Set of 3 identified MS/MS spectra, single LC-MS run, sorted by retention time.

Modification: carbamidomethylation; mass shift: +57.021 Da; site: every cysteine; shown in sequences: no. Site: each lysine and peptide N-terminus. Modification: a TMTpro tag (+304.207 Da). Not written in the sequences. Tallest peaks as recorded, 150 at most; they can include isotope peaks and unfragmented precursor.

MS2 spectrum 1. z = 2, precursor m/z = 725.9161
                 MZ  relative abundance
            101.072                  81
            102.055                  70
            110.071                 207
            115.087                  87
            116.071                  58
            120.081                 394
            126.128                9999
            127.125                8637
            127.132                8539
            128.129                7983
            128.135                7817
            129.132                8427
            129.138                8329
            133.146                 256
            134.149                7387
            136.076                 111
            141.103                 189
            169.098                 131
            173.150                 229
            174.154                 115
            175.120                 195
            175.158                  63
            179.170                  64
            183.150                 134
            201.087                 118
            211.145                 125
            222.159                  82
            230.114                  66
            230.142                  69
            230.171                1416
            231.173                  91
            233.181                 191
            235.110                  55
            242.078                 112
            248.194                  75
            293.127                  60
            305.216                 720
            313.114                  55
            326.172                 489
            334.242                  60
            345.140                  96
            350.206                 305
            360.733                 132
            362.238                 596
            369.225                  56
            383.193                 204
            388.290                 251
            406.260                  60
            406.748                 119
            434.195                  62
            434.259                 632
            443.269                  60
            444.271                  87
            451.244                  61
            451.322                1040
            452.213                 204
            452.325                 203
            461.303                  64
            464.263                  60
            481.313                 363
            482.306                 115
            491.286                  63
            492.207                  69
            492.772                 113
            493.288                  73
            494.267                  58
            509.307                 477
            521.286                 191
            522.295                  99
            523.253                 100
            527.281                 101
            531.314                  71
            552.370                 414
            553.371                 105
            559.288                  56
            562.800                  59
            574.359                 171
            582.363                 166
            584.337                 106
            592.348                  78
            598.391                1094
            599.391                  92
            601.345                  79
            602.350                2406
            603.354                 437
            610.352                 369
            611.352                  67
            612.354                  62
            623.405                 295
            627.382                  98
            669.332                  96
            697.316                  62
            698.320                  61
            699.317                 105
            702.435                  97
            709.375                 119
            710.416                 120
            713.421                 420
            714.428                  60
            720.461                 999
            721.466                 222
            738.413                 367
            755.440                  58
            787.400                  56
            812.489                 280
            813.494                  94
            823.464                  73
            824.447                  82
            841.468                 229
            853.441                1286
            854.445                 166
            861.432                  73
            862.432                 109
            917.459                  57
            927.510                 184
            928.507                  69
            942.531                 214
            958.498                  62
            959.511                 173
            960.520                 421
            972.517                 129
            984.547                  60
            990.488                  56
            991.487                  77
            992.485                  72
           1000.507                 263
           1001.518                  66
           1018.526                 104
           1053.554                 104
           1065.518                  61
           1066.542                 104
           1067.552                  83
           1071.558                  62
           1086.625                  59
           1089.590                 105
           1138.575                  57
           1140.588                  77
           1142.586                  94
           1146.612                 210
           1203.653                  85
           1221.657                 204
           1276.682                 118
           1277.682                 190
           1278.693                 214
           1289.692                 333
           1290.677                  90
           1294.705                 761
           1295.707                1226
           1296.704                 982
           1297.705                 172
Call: GFTQDFK 0.99
Modifications: only the fixed ones | Matched intensity: 78% | Bond coverage: 6 of 6
Annotation: y1 at 451.32, y2 at 598.39, y3 at 713.42, y4 at 841.47, y5 at 942.53, y6 at 1089.59, b1 at 362.24, b2 at 509.31, b3 at 610.35, b4 at 738.41, b5 at 853.44, b6 at 1000.51, y4-H2O at 823.46, y4-NH3 at 824.45, b3-H2O at 592.35, a1 at 334.24, a2 at 481.31, a3 at 582.36, a4 at 710.42, a6 at 972.52, internal TQD at 345.14, internal FTQD at 492.21, immonium Q at 101.07, immonium F at 120.08, intact tag at 305.22, tag reporter at 126.13, tag reporter at 127.13, tag reporter at 127.13, tag reporter at 128.13, tag reporter at 128.14, tag reporter at 129.13, tag reporter at 129.14, tag reporter at 133.15, tag reporter at 134.15, y1 isotope at 452.33, y2 isotope at 599.39, b3 isotope at 611.35, y3 isotope at 714.43, b5 isotope at 854.45, b6 isotope at 1001.52

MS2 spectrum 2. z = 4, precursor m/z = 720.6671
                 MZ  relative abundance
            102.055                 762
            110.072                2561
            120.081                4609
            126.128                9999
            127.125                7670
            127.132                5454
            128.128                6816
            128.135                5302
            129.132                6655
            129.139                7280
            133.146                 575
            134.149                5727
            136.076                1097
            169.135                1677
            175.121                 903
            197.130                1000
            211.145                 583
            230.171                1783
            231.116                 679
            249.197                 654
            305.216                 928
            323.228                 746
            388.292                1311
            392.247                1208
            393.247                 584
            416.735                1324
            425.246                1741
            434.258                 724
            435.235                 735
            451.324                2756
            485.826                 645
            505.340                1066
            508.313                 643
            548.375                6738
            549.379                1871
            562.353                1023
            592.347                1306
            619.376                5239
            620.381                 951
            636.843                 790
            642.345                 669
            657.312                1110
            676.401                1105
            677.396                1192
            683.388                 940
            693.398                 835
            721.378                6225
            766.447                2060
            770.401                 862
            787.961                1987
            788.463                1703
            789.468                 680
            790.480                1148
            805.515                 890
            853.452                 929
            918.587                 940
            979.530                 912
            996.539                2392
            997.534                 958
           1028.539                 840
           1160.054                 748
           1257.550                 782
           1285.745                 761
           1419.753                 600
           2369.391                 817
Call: SLNFTEIPVPLHDGHITGVPK 0.99
Modifications: only the fixed ones | Matched intensity: 73% | Bond coverage: 10 of 20
Annotation: y1 at 451.32, y2 at 548.38, y5 at 805.52, y6 at 918.59, y12^2 at 787.96, b1 at 392.25, b2 at 505.34, b3 at 619.38, b4 at 766.45, b6 at 996.54, internal PV-CO at 169.14, internal PV at 197.13, internal IP at 211.15, internal PLHDGH at 657.31, immonium E at 102.06, immonium H at 110.07, immonium F at 120.08, intact tag at 305.22, tag reporter at 126.13, tag reporter at 127.13, tag reporter at 127.13, tag reporter at 128.13, tag reporter at 128.14, tag reporter at 129.13, tag reporter at 129.14, tag reporter at 133.15, tag reporter at 134.15, b1 isotope at 393.25, y2 isotope at 549.38, b3 isotope at 620.38, y12^2 isotope at 788.46, b6 isotope at 997.53

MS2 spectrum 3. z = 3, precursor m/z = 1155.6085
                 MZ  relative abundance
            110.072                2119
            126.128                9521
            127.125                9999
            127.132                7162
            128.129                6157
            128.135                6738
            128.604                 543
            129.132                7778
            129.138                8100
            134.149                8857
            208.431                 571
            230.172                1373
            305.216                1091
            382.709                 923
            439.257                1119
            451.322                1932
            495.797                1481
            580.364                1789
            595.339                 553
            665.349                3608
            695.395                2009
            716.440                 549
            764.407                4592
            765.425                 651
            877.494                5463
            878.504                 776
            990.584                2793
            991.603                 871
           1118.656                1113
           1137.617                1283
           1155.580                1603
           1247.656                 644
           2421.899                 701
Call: GTSDVLLQAETLAEEHSELSQQVDEK 0.90
Modifications: only the fixed ones | Matched intensity: 89% | Bond coverage: 9 of 25
Annotation: y1 at 451.32, y2 at 580.36, y3 at 695.40, y7 at 1137.62, b4 at 665.35, b5 at 764.41, b6 at 877.49, b7 at 990.58, b8 at 1118.66, immonium H at 110.07, intact tag at 305.22, tag reporter at 126.13, tag reporter at 127.13, tag reporter at 127.13, tag reporter at 128.13, tag reporter at 128.14, tag reporter at 129.13, tag reporter at 129.14, tag reporter at 134.15, b6 isotope at 878.50

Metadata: The material is from Mus musculus. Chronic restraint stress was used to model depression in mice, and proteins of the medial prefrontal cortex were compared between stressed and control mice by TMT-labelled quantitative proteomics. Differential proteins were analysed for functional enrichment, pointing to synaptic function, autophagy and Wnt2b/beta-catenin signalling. The sample: material: medial prefrontal cortex. Proteolytic enzyme: trypsin. The measurements were made on Orbitrap Fusion Lumos.